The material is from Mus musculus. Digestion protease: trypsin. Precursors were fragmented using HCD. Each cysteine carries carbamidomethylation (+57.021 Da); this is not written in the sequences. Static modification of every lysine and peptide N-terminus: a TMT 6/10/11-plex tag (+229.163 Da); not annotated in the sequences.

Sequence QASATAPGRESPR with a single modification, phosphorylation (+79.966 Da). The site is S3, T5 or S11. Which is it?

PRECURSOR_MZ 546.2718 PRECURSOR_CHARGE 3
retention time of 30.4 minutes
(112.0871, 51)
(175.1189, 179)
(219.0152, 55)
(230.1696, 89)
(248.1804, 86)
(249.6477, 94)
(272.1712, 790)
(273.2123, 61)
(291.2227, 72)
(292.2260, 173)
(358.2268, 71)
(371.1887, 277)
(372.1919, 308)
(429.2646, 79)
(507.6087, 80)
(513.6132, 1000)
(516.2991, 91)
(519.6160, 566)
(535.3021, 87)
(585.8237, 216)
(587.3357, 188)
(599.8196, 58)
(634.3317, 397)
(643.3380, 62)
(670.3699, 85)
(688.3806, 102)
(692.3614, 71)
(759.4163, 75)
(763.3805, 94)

Modification at S11 explains b9++ at 535.3021, b5 at 688.3806 and b6 at 759.4163; modification at T5 does not. The fragment evidence, b3 at 516.2991, b4 at 587.3357 and b5 at 688.3806, agrees with S11 but not with S3. The site of modification is S11; the peptide is QASATAPGRES(ph)PR.

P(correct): 99%
Annotated peaks: 112.09 [imm. R-NH3], 175.12 [y1], 230.17 [intact tag], 272.17 [y2], 358.23 [b1], 429.26 [b2], 513.61 [precursor-H3PO4+++], 516.30 [b3], 535.30 [b9++], 587.34 [b4], 599.82 [b10++], 634.33 [b11-H3PO4++], 670.37 [b5-H2O], 688.38 [b5], 759.42 [b6]